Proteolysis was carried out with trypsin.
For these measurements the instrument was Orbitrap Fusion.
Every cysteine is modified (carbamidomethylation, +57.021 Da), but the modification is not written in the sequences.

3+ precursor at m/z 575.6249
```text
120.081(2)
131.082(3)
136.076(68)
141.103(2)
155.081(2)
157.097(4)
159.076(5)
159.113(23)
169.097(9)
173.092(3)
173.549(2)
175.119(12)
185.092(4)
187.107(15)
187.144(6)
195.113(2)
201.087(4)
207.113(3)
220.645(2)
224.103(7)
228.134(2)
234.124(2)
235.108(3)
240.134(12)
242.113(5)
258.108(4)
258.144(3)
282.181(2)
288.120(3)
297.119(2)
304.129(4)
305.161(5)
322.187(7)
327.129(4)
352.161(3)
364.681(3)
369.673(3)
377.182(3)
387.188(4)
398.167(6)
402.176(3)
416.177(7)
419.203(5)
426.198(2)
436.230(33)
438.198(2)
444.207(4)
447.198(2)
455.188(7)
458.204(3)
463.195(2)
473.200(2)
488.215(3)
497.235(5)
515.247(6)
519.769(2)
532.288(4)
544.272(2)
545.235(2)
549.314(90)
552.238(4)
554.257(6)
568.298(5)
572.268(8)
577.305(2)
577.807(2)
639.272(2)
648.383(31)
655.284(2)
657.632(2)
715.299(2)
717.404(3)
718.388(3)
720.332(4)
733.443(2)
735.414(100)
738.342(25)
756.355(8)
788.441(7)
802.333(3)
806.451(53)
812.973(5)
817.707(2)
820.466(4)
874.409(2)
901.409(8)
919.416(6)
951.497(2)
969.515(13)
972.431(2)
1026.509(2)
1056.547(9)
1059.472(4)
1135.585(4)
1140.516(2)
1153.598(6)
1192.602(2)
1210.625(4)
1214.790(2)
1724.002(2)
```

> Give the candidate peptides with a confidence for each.
VSAEGAGPSYASVLNFR
Posterior probability: 99%

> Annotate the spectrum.
120.081 is F immonium | 131.082 is internal-SA-CO | 136.076 is Y immonium | 155.081 is internal-GP | 157.097 is internal-PS-CO | 159.076 is internal-SA | 159.113 is a2 | 169.097 is b2-H2O | 173.092 is internal-AE-CO | 175.119 is y1 | 185.092 is internal-PS | 187.107 is b2 | 201.087 is internal-AE | 207.113 is internal-YA-CO | 224.103 is internal-GPS-H2O | 228.134 is internal-LN | 235.108 is internal-YA | 240.134 is b3-H2O | 242.113 is internal-GPS | 258.108 is internal-AEG | 258.144 is b3 | 288.120 is internal-SAE | 305.161 is y2-NH3 | 322.187 is y2 | 387.188 is b4 | 419.203 is y3-NH3 | 426.198 is b5-H2O | 436.230 is y3 | 444.207 is b5 | 497.235 is b6-H2O | 515.247 is b6 | 519.769 is y9-H2O++ | 532.288 is y4-NH3 | 544.272 is a7 | 549.314 is y4 | 554.257 is b7-H2O | 568.298 is y10-H2O++ | 572.268 is b7 | 577.305 is y10++ | 577.807 is y10++ isotope | 648.383 is y5 | 717.404 is y6-H2O | 718.388 is y6-NH3 | 735.414 is y6 | 738.342 is b9-H2O | 756.355 is b9 | 788.441 is y7-H2O | 806.451 is y7 | 901.409 is b10-H2O | 919.416 is b10 | 951.497 is y8-H2O | 969.515 is y8 | 1056.547 is y9 | 1059.472 is b12-H2O | 1135.585 is y10-H2O | 1153.598 is y10 | 1192.602 is y11-H2O | 1210.625 is y11

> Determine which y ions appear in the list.
y1, y2, y3, y4, y5, y6, y7, y8, y9, y10 and y11.

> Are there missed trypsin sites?
The peptide contains none.

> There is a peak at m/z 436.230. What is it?
m/z 436.230, ion y3, the last 3 residues (NFR), charge 1+.